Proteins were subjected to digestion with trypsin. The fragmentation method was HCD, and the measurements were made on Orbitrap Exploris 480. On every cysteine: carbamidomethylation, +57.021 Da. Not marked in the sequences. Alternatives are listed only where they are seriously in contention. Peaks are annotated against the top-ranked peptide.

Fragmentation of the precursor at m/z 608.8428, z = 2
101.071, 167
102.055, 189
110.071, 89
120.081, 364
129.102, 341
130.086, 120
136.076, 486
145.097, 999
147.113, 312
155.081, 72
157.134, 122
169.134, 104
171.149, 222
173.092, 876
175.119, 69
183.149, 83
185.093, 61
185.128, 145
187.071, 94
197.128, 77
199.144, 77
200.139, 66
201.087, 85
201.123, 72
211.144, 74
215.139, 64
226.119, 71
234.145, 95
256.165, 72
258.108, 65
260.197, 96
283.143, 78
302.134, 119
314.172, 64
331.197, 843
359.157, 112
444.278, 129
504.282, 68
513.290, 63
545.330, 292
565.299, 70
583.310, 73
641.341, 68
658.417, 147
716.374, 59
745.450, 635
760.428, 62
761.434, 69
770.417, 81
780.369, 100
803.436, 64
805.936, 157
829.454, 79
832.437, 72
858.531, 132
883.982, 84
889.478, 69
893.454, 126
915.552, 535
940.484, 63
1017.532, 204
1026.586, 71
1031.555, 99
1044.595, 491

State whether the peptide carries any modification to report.
The answer is no.

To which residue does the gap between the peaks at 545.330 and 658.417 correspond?
Observed 113.087, residue mass 113.084, matched to leucine or isoleucine (L/I).

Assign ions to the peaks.
- y1+ +K, 147.11
- y2+ +S, 234.15
- y3+ +P, 331.20
- y4+ +L, 444.28
- y5+ +T, 545.33
- y6+ +I, 658.42
- y7+ +S, 745.45
- y8+ +L, 858.53
- y9+ +G, 915.55
- y10+ +E, 1044.60
- b2+ +TA, 173.09
- b3+ +E, 302.13
- b4+ +G, 359.16
- y1-H2O+, 129.10
- y1-NH3+, 130.09
- y3-NH3+, 314.17
- y10-H2O+, 1026.59
- b2-H2O+, 155.08
- a2+, 145.10
- internal LP-CO, 183.15
- internal PS, 185.09
- internal EG, 187.07
- internal IT-H2O, 197.13
- internal AE, 201.09
- internal LS, 201.12
- internal LP, 211.14
- internal IT, 215.14
- internal AEG, 258.11
- imm(E), 102.06

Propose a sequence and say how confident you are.
TAEGLSITLPSK (confident)

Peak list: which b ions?
b2, b3 and b4.

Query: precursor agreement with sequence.
Computed m/z 608.8428, giving 0.0 ppm error.